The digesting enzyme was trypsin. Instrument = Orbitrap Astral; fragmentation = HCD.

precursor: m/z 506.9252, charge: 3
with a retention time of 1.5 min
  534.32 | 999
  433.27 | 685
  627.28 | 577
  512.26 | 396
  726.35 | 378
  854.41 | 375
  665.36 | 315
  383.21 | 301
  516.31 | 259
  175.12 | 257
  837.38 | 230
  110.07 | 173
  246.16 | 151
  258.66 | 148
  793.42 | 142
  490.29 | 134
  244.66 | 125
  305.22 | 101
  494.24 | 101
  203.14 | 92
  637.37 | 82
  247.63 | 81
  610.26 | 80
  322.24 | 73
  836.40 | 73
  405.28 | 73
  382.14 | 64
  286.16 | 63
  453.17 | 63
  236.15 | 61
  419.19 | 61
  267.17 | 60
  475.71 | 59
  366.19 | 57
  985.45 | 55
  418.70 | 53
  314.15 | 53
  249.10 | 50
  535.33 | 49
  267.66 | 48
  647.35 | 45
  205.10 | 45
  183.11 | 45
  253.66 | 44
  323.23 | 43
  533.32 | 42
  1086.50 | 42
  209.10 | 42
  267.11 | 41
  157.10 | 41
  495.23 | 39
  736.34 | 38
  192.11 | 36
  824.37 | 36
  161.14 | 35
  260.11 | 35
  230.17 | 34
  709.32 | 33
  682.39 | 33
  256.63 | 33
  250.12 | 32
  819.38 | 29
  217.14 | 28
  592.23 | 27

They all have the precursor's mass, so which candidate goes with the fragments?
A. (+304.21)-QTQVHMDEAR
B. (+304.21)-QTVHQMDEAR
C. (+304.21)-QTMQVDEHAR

C.

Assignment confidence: confident
Annotation: imm H 110.07, y1 175.12, y3^2 192.11, int. HA 209.10, y2 246.16, y4-18^2 247.63, int. EH-18 249.10, y4^2 256.63, int. MQ 260.11, int. EH 267.11, whole tag 305.22, y5^2 314.15, y3-17 366.19, int. DEH 382.14, y3 383.21, a1 405.28, y7-18^2 418.70, y7-17^2 419.19, b1 433.27, int. DEHA 453.17, y4-18 494.24, y4-17 495.23, y4 512.26, b2-18 516.31, b2 534.32, y5-17 610.26, y5 627.28, a3 637.37, b3-18 647.35, b3 665.36, y6-17 709.32, y6 726.35, b4 793.42, y7-18 836.40, y7-17 837.38, y7 854.41, y8 985.45, y9 1086.50